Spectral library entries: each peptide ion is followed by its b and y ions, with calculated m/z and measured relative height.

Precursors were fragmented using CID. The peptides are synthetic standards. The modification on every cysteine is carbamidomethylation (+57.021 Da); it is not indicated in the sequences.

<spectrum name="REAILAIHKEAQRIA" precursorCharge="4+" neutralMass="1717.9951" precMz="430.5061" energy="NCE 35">
<productMz>203.139 235.640 244.153 272.496 279.672 286.151 292.182 302.184 318.182 327.700 344.193 344.882 355.877 357.188 359.240 379.556 384.242 387.896 408.240 411.575 417.251 452.772 454.261 454.945 470.272 476.770 478.624 487.299 506.295 516.819 533.312 543.990 558.336 568.830 581.341 583.356 616.859 625.372 654.393 680.888 681.914 687.378 717.433 767.477 815.473 815.481 952.532</productMz>
<i>1 1 1 1 1 1 3 1 12 4 1 1 24 24 3 35 1 1 12 2 46 2 1 1 74 55 1 2 2 2 78 3 3 100 2 26 2 59 20 1 1 5 1 3 4 4 1</i>
<label>"y2" "b4^2+" "y4^2+" "y7^3+" "y5^2+" "b2" "b5^2+" "b8^3+" "y8^3+" "b6^2+" "y6^2+" "b9^3+" "y9^3+" "b3" "y3" "y10^3+" "b7^2+" "b10^3+" "y7^2+" "b11^3+" "y11^3+" "b8^2+" "b12^3+" "y12^3+" "b4" "y8^2+" "y13^3+" "y4" "b13^3+" "b9^2+" "y9^2+" "b14^3+" "y5" "y10^2+" "b10^2+" "b5" "b11^2+" "y11^2+" "b6" "b12^2+" "y12^2+" "y6" "y13^2+" "b7" "y7" "b14^2+" "y8"</label>
</spectrum>

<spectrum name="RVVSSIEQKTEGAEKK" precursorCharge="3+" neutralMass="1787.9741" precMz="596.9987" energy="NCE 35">
<productMz>178.126 238.147 256.177 265.158 275.208 321.700 331.179 355.245 381.703 386.222 404.250 442.277 445.751 450.251 475.287 509.780 514.298 529.309 532.309 564.822 574.301 629.344 642.393 657.854 661.352 674.359 693.373 717.875 757.894 762.399 767.410 771.436 816.944 821.942 890.494 899.495 1018.553 1027.589 1128.637 1147.595 1257.680 1260.679 1347.711 1385.738 1514.781</productMz>
<i>1 1 2 1 15 1 4 8 3 5 3 4 6 1 3 12 5 15 18 42 7 11 34 2 13 2 4 3 46 47 4 62 3 100 11 39 2 9 1 1 1 1 1 1 1</i>
<label>"b3^2+" "y4^2+" "b2" "b5^2+" "y2" "b6^2+" "y6^2+" "b3" "y7^2+" "b7^2+" "y3" "b4" "y8^2+" "b8^2+" "y4" "y9^2+" "b9^2+" "b5" "y5" "b10^2+" "y10^2+" "b11^2+" "b6" "b12^2+" "y6" "y12^2+" "b13^2+" "y13^2+" "b14^2+" "y7" "y14^2+" "b7" "y15^2+" "b15^2+" "y8" "b8" "y9" "b9" "b10" "y10" "b11" "y11" "y12" "b13" "b14"</label>
</spectrum>

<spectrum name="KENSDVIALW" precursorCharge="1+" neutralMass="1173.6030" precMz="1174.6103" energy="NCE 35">
<productMz>372.188 389.218 459.220 502.302 574.247 601.371 673.315 716.398 786.399 803.430 857.436 917.473 970.520 1046.515</productMz>
<i>1 1 1 1 6 1 9 1 27 1 29 1 100 1</i>
<label>"b3" "y3" "b4" "y4" "b5" "y5" "b6" "y6" "b7" "y7" "b8" "y8" "b9" "y9"</label>
</spectrum>

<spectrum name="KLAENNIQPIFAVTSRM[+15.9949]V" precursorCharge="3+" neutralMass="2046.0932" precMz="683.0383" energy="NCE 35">
<productMz>211.115 242.186 265.122 305.155 313.223 335.680 390.208 392.222 421.223 442.266 456.251 463.742 504.777 508.255 520.284 556.309 561.319 568.810 609.302 632.840 634.854 670.352 670.372 689.382 708.371 719.906 770.430 779.408 783.436 803.424 813.946 867.946 891.997 903.464 911.495 926.476 960.006 965.514 1008.547 1039.560 1121.631 1136.613 1264.672 1268.700 1339.737</productMz>
<i>2 4 12 1 3 1 3 7 27 6 11 13 11 45 5 5 32 34 70 63 54 73 73 3 39 31 56 35 19 3 11 9 100 9 77 44 11 83 4 4 7 16 1 1 1</i>
<label>"y3^2+" "b2" "y2" "y5^2+" "b3" "b6^2+" "y7^2+" "b7^2+" "y3" "b4" "b8^2+" "y8^2+" "b9^2+" "y4" "y9^2+" "b5" "b10^2+" "y10^2+" "y5" "y11^2+" "b11^2+" "b6" "b12^2+" "y12^2+" "y6" "b13^2+" "b14^2+" "y7" "b7" "y14^2+" "b15^2+" "y15^2+" "b16^2+" "y16^2+" "b8" "y8" "y17^2+" "b17^2+" "b9" "y9" "b10" "y10" "y11" "b11" "b12"</label>
</spectrum>

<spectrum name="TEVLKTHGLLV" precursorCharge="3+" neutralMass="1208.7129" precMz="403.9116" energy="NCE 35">
<productMz>118.086 231.098 231.170 286.176 330.166 384.242 433.740 440.784 443.250 490.282 490.319 538.335 546.824 554.840 571.345 639.382 672.393 767.477 809.452 866.473 880.561 979.557 979.630</productMz>
<i>5 32 32 1 11 1 1 7 4 71 71 9 100 9 1 1 1 1 1 1 1 1 1</i>
<label>"y1" "b2" "y2" "b5^2+" "b3" "y7^2+" "b8^2+" "y8^2+" "b4" "b9^2+" "y9^2+" "y5" "b10^2+" "y10^2+" "b5" "y6" "b6" "y7" "b7" "b8" "y8" "b9" "y9"</label>
</spectrum>

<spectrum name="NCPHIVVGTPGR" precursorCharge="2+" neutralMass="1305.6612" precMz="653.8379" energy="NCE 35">
<productMz>232.140 275.081 329.193 343.203 361.176 372.134 430.241 439.221 468.275 487.262 509.193 516.801 538.271 586.331 596.816 622.277 685.399 721.345 798.483 820.413 877.435 935.542 978.483 1032.595 1075.535 1132.557 1192.625</productMz>
<i>2 12 15 7 6 1 33 8 16 36 15 81 13 38 27 100 51 18 15 19 47 7 7 53 4 11 2</i>
<label>"y2" "b2" "y3" "y7^2+" "b6^2+" "b3" "y4" "b8^2+" "y9^2+" "y5" "b4" "y10^2+" "b10^2+" "y6" "y11^2+" "b5" "y7" "b6" "y8" "b7" "b8" "y9" "b9" "y10" "b10" "b11" "y11"</label>
</spectrum>

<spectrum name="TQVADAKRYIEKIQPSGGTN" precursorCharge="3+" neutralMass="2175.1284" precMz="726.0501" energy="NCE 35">
<productMz>230.114 234.108 291.130 329.182 348.151 400.219 435.183 451.241 515.246 517.275 532.236 572.304 573.817 586.283 638.338 660.295 714.378 731.886 758.928 773.379 795.934 822.957 831.452 870.479 871.483 888.966 901.474 914.999 924.484 943.510 972.021 974.018 1022.545 1030.516 1033.542 1038.048 1143.600 1146.627 1275.669 1306.664 1403.764 1462.765 1516.848 1590.860 1644.907</productMz>
<i>12 1 1 6 1 2 1 1 12 1 18 1 4 1 6 4 38 1 7 2 2 75 15 1 5 8 4 13 56 6 10 100 22 5 1 1 1 1 1 1 1 1 1 1 1</i>
<label>"b2" "y2" "y3" "b3" "y4" "b4" "y5" "y9^2+" "b5" "b9^2+" "y6" "y11^2+" "b10^2+" "b6" "b11^2+" "y7" "b7" "y13^2+" "b13^2+" "y8" "y14^2+" "b14^2+" "y15^2+" "b8" "b15^2+" "y16^2+" "y9" "b16^2+" "y17^2+" "b17^2+" "b18^2+" "y18^2+" "b19^2+" "y10" "b9" "y19^2+" "y11" "b10" "b11" "y12" "b12" "y13" "b13" "y14" "b14"</label>
</spectrum>

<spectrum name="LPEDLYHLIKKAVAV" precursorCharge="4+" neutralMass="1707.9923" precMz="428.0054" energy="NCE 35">
<productMz>189.123 205.811 211.144 244.166 281.201 288.192 308.213 326.887 340.187 359.229 364.755 381.241 408.233 418.936 421.297 434.714 455.214 457.278 474.610 487.324 489.827 491.256 500.292 532.643 547.798 568.298 571.358 615.419 627.900 675.893 685.414 728.503 731.361 749.935 841.587 868.420 978.646 981.504 1094.588</productMz>
<i>1 1 1 1 1 1 1 1 1 1 1 1 1 4 1 1 2 1 1 1 2 1 2 100 1 1 2 1 1 1 2 1 1 1 1 1 1 1 1</i>
<label>"y2" "y6^3+" "b2" "y5^2+" "y8^3+" "y3" "y6^2+" "y9^3+" "b3" "y4" "y7^2+" "y10^3+" "b10^3+" "y11^3+" "y8^2+" "b7^2+" "b4" "y12^3+" "b12^3+" "y5" "y9^2+" "b8^2+" "y13^3+" "y14^3+" "b9^2+" "b5" "y10^2+" "y6" "y11^2+" "b11^2+" "y12^2+" "y7" "b6" "y13^2+" "y8" "b7" "y9" "b8" "b9"</label>
</spectrum>

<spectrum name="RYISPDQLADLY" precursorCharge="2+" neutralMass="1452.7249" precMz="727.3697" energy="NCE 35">
<productMz>295.165 320.172 410.192 430.717 433.256 481.229 487.259 520.288 522.777 580.291 594.313 617.341 636.833 732.367 837.399 860.426 934.452 973.510 1021.484 1044.547 1134.568 1159.574 1272.658</productMz>
<i>5 1 2 1 13 2 8 11 7 69 4 1 100 1 1 8 7 10 8 14 1 22 2</i>
<label>"y2" "b2" "y3" "b7^2+" "b3" "y4" "b8^2+" "b4" "b9^2+" "b10^2+" "y5" "b5" "b11^2+" "b6" "y7" "b7" "y8" "b8" "y9" "b9" "y10" "b10" "b11"</label>
</spectrum>